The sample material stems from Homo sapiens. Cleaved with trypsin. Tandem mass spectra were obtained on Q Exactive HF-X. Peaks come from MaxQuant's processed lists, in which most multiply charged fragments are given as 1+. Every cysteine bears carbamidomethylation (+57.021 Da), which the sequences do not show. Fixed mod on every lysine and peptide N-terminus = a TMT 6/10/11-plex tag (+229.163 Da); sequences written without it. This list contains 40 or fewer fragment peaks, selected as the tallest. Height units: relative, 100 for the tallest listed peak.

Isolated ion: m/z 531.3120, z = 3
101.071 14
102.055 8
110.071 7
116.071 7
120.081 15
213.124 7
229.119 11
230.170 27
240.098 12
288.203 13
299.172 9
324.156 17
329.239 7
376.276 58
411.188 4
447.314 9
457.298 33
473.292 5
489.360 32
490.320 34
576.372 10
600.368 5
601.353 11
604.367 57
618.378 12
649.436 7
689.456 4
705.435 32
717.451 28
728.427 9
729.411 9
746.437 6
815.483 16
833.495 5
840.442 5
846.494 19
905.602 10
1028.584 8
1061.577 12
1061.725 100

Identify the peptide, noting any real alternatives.
VQFLEQQNK - 0.99

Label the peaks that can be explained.
101.071 is immonium Q, 102.055 is immonium E, 120.081 is immonium F, 230.170 is cleaved tag, 329.239 is b1, 376.276 is y1, 457.298 is b2, 473.292 is y2-NH3, 490.320 is y2, 576.372 is a3, 600.368 is y3-H2O, 601.353 is y3-NH3, 604.367 is b3, 618.378 is y3, 689.456 is a4, 717.451 is b4, 728.427 is y4-H2O, 729.411 is y4-NH3, 746.437 is y4, 846.494 is b5

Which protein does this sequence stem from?
Keratin, type II cytoskeletal 4 (KRT4, P19013), residues 155 to 163.

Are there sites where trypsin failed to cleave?
No site was missed.